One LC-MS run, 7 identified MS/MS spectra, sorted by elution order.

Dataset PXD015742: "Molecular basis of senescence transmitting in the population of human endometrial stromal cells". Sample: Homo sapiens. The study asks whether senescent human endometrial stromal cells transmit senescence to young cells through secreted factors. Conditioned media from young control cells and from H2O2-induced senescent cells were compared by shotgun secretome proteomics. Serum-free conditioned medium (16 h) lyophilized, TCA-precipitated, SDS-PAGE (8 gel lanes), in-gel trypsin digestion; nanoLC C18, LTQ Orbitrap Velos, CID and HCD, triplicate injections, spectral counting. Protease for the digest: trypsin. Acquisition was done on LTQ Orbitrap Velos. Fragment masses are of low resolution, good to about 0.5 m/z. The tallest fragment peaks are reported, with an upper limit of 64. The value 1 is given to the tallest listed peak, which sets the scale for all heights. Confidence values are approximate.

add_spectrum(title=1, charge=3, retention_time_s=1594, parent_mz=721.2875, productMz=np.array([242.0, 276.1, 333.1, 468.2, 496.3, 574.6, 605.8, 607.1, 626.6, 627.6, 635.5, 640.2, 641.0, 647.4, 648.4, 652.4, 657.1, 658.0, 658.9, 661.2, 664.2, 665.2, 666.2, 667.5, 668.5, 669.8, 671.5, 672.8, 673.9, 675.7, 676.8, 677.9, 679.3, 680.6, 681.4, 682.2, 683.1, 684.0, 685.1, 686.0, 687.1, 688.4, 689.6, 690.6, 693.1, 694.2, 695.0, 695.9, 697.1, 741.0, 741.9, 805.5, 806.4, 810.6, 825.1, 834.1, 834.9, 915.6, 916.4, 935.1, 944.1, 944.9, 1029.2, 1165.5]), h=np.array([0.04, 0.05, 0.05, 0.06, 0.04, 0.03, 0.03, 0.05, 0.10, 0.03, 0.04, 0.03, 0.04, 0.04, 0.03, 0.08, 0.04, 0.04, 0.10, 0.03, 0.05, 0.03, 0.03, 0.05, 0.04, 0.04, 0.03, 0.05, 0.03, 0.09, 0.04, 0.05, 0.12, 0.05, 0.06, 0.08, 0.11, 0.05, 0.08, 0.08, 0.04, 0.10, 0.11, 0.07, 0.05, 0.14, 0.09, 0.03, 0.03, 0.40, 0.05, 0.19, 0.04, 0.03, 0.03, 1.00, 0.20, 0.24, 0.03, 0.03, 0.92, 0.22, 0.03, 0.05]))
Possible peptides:
#1 DC[Carbamidomethyl]GYGEGGDAYC[Carbamidomethyl]TAC[Carbamidomethyl]PPRR | very likely
Interpreted peaks: 276.1 b2; 333.1 b3; 496.3 b4; 626.6 y10^2; 664.2 b6-18; 682.2 b6; 683.1 y18^3; 685.1 y5; 741.0 y13^2; 805.5 y14^2; 834.1 y15^2; 915.6 y16^2; 944.1 y17^2

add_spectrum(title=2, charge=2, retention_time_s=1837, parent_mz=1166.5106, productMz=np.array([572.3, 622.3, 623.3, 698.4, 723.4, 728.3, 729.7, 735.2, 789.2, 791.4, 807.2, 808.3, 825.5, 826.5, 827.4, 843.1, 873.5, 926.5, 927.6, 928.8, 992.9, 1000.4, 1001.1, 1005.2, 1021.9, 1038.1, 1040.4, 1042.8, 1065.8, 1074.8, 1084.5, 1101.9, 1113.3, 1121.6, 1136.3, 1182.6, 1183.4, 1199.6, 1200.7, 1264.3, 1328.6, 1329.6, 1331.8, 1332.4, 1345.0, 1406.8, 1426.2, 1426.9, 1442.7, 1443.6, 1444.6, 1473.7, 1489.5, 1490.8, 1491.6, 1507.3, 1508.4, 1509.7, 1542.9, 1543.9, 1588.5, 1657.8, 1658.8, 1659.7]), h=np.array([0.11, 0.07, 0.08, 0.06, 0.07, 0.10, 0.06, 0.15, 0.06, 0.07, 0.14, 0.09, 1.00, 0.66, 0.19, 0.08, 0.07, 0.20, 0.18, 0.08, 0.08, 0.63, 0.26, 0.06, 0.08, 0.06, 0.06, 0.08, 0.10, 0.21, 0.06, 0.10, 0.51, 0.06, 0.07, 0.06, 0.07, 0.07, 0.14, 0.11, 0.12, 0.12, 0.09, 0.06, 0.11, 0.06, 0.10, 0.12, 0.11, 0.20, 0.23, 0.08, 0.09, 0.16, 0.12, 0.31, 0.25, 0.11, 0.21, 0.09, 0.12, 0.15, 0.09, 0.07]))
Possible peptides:
#1 GQSGSC[Carbamidomethyl]VDVNEC[Carbamidomethyl]LTPGVC[Carbamidomethyl]AHGK | very likely
Interpreted peaks: 572.3 y5; 728.3 y7; 791.4 b8; 807.2 y8-18; 808.3 y8-18 isotope; 825.5 y8; 826.5 y8 isotope; 873.5 b9-17; 926.5 y9; 1182.6 y11-17; 1199.6 y11; 1328.6 y12; 1329.6 y12 isotope; 1442.7 y13; 1489.5 b14-18; 1507.3 b14; 1508.4 b14 isotope

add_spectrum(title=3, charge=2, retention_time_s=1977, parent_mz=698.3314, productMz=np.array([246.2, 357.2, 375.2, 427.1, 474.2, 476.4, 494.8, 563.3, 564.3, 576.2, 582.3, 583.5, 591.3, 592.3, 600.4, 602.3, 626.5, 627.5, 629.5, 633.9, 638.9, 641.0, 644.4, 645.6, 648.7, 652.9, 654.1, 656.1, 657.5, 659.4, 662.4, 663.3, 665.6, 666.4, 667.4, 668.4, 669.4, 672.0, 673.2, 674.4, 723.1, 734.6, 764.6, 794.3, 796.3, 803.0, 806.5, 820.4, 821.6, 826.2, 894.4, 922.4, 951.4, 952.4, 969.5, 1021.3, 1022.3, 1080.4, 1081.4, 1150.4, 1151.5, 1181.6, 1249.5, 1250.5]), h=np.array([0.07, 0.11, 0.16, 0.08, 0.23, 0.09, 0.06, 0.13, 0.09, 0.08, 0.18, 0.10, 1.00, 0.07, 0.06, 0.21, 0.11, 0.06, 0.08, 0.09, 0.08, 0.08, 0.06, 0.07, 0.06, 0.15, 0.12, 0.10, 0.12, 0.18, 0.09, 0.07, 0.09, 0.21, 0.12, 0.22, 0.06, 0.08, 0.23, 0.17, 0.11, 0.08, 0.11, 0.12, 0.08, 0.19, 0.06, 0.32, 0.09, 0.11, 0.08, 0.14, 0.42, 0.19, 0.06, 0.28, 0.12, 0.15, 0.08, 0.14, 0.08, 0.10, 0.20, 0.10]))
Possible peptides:
#1 DVTEMM[Oxidation]AQVEVK | very likely
Interpreted peaks: 246.2 y2; 375.2 y3; 427.1 b4-18; 474.2 y4; 476.4 y8^2; 576.2 b5; 591.3 y10^2; 602.3 y5; 641.0 y11^2; 673.2 y6; 723.1 b6; 794.3 b7; 820.4 y7; 821.6 y7 isotope; 894.4 a8; 922.4 b8; 951.4 y8; 952.4 y8 isotope; 1021.3 b9; 1022.3 b9 isotope; 1080.4 y9; 1081.4 y9 isotope; 1150.4 b10; 1151.5 b10 isotope; 1181.6 y10; 1249.5 b11; 1250.5 b11 isotope

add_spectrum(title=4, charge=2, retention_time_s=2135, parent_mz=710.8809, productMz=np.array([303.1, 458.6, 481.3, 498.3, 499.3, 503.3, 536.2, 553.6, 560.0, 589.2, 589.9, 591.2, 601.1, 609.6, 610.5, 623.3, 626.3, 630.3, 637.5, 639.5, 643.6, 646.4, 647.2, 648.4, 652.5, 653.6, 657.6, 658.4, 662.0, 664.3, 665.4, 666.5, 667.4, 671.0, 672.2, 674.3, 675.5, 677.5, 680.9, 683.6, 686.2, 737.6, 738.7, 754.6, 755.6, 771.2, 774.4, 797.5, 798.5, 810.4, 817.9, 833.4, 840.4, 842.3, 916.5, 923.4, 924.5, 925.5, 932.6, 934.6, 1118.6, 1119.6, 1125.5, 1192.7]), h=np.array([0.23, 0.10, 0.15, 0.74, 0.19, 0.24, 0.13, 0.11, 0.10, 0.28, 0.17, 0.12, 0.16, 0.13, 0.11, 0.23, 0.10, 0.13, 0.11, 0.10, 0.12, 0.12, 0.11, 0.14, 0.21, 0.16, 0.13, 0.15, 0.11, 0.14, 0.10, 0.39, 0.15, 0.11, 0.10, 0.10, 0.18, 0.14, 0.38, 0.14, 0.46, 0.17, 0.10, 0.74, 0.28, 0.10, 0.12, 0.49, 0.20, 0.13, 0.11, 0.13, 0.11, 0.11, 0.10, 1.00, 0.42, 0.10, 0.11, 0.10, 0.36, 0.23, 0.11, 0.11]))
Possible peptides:
#1 RLLDLYSAGEQR | near certain
Interpreted peaks: 303.1 y2; 481.3 b4-17; 498.3 b4; 499.3 b4 isotope; 630.3 y6-17; 774.4 b6; 810.4 y7; 923.4 y8; 924.5 y8 isotope; 932.6 b8; 1118.6 b10; 1119.6 b10 isotope

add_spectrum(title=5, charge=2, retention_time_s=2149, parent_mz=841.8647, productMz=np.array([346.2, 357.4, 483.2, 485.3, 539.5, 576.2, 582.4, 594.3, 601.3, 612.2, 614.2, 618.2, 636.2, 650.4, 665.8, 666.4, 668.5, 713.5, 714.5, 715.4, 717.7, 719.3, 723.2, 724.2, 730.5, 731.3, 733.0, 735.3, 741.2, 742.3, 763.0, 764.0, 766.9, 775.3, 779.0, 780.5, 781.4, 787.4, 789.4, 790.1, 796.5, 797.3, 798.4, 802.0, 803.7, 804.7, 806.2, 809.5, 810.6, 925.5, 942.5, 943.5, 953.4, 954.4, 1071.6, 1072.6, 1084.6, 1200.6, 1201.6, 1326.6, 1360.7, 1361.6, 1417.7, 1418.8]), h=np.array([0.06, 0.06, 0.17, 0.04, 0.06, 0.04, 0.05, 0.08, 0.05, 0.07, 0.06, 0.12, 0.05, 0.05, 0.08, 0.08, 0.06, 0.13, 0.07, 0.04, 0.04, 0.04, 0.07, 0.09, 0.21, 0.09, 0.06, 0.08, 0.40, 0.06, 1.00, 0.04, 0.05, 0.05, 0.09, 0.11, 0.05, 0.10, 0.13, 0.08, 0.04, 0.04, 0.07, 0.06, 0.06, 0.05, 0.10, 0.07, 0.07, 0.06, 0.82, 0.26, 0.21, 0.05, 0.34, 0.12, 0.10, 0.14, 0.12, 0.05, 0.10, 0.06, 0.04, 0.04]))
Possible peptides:
#1 KDIQNMIVEEC[Carbamidomethyl]GC[Carbamidomethyl]S | near certain
Interpreted peaks: 357.4 b3; 483.2 y4; 485.3 b4; 582.4 b5-17; 594.3 y5-18; 612.2 y5; 713.5 b6-17; 714.5 b6-17 isotope; 723.2 y6-18; 724.2 y6-17; 730.5 b6; 731.3 b6 isotope; 741.2 y6; 742.3 y6 isotope; 780.5 b13-18^2; 789.4 b13^2; 925.5 b8-17; 942.5 b8; 943.5 b8 isotope; 953.4 y8; 954.4 y8 isotope; 1071.6 b9; 1072.6 b9 isotope; 1084.6 y9; 1200.6 b10; 1201.6 b10 isotope; 1326.6 y11; 1360.7 b11; 1361.6 b11 isotope; 1417.7 b12; 1418.8 b12 isotope

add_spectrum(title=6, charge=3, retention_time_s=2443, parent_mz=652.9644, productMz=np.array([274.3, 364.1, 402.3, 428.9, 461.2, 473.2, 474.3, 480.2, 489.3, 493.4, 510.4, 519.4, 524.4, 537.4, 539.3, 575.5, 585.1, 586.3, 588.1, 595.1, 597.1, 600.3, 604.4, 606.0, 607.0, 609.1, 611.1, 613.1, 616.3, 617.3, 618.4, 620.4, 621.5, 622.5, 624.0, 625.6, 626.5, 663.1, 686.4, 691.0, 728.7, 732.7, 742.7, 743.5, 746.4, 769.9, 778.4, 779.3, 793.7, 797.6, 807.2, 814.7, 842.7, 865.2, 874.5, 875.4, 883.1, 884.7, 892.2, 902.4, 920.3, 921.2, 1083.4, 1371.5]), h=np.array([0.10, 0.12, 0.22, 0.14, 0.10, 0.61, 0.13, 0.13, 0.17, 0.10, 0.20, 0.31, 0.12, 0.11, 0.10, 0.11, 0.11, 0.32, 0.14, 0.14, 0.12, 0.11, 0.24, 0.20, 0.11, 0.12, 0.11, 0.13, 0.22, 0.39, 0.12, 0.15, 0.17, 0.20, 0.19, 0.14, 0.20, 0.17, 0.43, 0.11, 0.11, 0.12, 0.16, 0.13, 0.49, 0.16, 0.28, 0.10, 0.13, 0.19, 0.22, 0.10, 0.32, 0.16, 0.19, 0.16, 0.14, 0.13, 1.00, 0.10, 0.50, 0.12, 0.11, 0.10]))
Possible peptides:
#1 SM[Oxidation]EPSDSGLYQC[Carbamidomethyl]IAQVR | near certain
Interpreted peaks: 274.3 y2; 364.1 b3; 402.3 y3; 461.2 b4; 473.2 y4; 474.3 y4 isotope; 519.4 y8^2; 586.3 y5; 604.4 y10^2; 663.1 b6; 686.4 b12^2; 742.7 b13^2; 746.4 y6; 778.4 b14^2; 797.6 y14^2; 807.2 b8; 842.7 b15^2; 874.5 y7; 883.1 b16-18^2; 892.2 b16^2; 920.3 b9; 921.2 b9 isotope; 1083.4 b10; 1371.5 b12

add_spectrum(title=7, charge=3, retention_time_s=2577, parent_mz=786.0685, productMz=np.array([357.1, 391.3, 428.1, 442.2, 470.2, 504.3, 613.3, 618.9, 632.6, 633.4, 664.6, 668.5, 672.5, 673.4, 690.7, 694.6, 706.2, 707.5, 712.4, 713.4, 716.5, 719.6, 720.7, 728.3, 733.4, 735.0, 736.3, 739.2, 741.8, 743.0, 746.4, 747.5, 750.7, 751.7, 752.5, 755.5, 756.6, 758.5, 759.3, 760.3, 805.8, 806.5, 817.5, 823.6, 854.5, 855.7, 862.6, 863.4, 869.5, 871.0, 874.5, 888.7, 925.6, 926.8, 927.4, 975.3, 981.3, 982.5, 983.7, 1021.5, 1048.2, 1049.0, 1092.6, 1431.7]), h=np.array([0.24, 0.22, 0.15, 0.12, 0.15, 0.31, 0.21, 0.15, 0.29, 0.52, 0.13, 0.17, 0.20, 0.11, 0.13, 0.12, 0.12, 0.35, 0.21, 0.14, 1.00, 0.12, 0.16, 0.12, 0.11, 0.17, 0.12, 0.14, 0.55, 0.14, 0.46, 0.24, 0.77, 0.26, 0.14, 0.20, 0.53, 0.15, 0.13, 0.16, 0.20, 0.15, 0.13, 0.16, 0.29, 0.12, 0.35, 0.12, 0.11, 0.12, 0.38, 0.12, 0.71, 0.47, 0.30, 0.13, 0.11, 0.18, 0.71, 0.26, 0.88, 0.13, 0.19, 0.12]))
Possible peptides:
#1 RDVQNVAAAPELAM[Oxidation]GALELESR | near certain
Interpreted peaks: 391.3 y3; 504.3 y4; 613.3 b5; 633.4 y5; 668.5 b13^2; 712.4 b6; 716.5 y13^2; 741.8 b14^2; 746.4 y6; 747.5 y6 isotope; 805.8 b16^2; 817.5 y7; 854.5 b8; 862.6 b17^2; 874.5 y8; 925.6 b9; 983.7 b19^2; 1021.5 y9; 1048.2 b20^2; 1092.6 y10; 1431.7 y13